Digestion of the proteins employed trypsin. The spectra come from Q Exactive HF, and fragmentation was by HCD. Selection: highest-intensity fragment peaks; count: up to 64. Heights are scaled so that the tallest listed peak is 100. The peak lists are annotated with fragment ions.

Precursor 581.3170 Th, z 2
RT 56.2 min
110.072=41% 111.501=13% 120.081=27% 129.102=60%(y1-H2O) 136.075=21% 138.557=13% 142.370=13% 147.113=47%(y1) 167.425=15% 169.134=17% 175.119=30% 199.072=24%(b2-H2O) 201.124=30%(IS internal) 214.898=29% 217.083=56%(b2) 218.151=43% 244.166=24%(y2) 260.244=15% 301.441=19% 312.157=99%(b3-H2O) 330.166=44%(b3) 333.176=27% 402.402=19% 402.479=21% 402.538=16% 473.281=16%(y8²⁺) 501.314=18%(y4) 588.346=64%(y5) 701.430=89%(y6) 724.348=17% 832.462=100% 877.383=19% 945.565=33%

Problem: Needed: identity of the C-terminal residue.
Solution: K, lysine.

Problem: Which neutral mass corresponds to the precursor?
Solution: 1160.619 Da [(m/z − 1.00728) × 2].

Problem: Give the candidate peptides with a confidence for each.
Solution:
  DTLMISRTPK [0.99]